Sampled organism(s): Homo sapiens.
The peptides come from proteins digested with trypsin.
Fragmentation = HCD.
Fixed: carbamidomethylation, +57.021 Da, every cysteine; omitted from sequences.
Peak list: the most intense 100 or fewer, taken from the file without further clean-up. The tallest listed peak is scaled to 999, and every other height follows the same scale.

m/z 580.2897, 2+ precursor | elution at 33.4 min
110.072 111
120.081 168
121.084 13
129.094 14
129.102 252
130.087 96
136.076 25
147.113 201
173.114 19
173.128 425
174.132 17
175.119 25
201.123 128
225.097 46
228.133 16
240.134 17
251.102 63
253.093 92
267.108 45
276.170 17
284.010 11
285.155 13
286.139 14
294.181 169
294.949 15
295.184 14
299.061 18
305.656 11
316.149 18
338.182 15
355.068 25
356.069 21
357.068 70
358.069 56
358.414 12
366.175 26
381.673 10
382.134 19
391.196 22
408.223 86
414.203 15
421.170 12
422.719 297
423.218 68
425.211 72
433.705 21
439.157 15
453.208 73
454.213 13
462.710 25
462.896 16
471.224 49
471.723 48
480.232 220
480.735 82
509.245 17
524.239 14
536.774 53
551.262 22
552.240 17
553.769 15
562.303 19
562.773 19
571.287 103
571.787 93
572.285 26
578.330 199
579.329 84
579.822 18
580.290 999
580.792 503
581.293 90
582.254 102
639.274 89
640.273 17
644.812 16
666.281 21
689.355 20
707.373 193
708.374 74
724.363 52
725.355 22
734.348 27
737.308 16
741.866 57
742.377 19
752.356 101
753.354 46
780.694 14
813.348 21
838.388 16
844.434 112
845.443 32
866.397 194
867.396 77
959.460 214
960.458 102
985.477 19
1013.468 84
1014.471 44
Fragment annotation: 147.113 is y1, 294.181 is y2, 408.223 is y3, 578.330 is y5, 707.373 is y6, 844.434 is y7, 422.719 is y7^2, 959.460 is y8, 480.232 is y8^2, 536.774 is y9^2, 201.123 is b2, 316.149 is b3, 453.208 is b4, 582.254 is b5, 752.356 is b7, 866.397 is b8, 433.705 is b8^2, 1013.468 is b9, 129.102 is y1-H2O, 130.087 is y1-NH3, 276.170 is y2-H2O, 391.196 is y3-NH3, 414.203 is y7-NH3^2, 471.224 is y8-H2O^2, 734.348 is b7-H2O, 173.128 is a2, 425.211 is a4, 724.363 is a7, 985.477 is a9, 571.287 is precursor-H2O^2, 580.290 is precursor^2, 225.097 is int DH-CO, 253.093 is int DH, 267.108 is int HQ(deam), 285.155 is int AVN, 366.175 is int LDH, 382.134 is int DHQ(deam), 110.072 is H immonium, 120.081 is F immonium, 121.084 is F immonium M+1, 174.132 is a2 M+1, 295.184 is y2 M+1, 423.218 is y7^2 M+1, 454.213 is b4 M+1, 471.723 is y8-H2O^2 M+1, 480.735 is y8^2 M+1, 571.787 is precursor-H2O^2 M+1, 572.285 is precursor-H2O^2 M+2, 579.329 is y5 M+1, 580.792 is precursor^2 M+1, 581.293 is precursor^2 M+2, 708.374 is y6 M+1, 753.354 is b7 M+1, 845.443 is y7 M+1, 867.396 is b8 M+1, 960.458 is y8 M+1, 1014.471 is b9 M+1
Rank 1: SLDHQ(deam)AVNFK
Estimated probability: 0.99
Not ruled out: none
Mods: deamidation on Q5
Calculated monoisotopic mass: 1158.5669 Da
Precursor mass error: -1.8 ppm
Share of listed intensity explained: 87%
Backbone bonds with an ion: 8 of 9
Protein match: Paired amphipathic helix protein Sin3b (SIN3B, O75182)
Protein's organism: Homo sapiens
Order not fixed by the main ion series: A6-V7